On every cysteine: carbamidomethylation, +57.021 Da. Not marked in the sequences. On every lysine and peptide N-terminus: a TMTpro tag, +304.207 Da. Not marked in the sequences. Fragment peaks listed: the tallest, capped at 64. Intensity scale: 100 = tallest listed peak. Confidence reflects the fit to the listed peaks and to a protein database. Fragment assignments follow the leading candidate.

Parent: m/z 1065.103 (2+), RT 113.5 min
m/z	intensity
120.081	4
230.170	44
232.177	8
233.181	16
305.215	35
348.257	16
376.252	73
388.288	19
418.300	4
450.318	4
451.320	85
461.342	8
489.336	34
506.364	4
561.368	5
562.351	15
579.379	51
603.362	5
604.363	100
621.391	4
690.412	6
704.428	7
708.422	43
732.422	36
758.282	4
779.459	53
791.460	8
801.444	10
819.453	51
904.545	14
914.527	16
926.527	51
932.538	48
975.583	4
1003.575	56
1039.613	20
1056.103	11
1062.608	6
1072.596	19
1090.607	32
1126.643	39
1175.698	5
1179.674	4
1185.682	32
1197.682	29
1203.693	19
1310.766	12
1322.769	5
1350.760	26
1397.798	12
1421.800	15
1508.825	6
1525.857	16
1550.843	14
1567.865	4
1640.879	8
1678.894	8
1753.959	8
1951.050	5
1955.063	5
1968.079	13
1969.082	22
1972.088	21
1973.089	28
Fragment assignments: y1 +K (451.320) | y2 +Q (579.379) | y3 +E (708.422) | y4 +A (779.459) | y5 +F (926.527) | y6 +L (1039.613) | y7 +S (1126.643) | y8 +A (1197.682) | y9 +L (1310.766) | y10 +S (1397.798) | y11 +Q (1525.857) | y12 +D (1640.879) | y13 +L (1753.959) | b1 +A (376.252) | b2 +L (489.336) | b3 +D (604.363) | b4 +Q (732.422) | b5 +S (819.453) | b6 +L (932.538) | b7 +A (1003.575) | b8 +S (1090.607) | b9 +L (1203.693) | b10 +F (1350.760) | b11 +A (1421.800) | b12 +E (1550.843) | b13 +Q (1678.894) | y2-H2O (561.368) | y2-NH3 (562.351) | y3-H2O (690.412) | y8-H2O (1179.674) | y11-NH3 (1508.825) | b5-H2O (801.444) | b6-H2O (914.527) | b8-H2O (1072.596) | b9-H2O (1185.682) | a1 (348.257) | a2 (461.342) | a4 (704.428) | a5 (791.460) | a6 (904.545) | a7 (975.583) | a8 (1062.608) | a9 (1175.698) | a10 (1322.769) | precursor-H2O++ (1056.103) | imm. F (120.081) | tag ion (305.215)
Best match: ALDQSLASLFAEQK
Confidence: 90%
Chemical formula: C83[13C]14H159N19[15N]4O29
Theoretical neutral mass: 2128.2025 Da
Matched intensity: 85%
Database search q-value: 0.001
Taxon: Homo sapiens
Observed mass: 2128.191 Da
Order taken from the database: none

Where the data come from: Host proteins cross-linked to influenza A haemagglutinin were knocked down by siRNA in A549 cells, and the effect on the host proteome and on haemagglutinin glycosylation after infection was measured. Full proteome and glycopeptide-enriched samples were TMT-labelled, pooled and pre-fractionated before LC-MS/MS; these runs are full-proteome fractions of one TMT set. Conditions of this sample: organism: Homo sapiens; influenza A virus; strain: A549; material: cells; fraction: F13. The proteins were cleaved with trypsin. Fragmentation mode: HCD.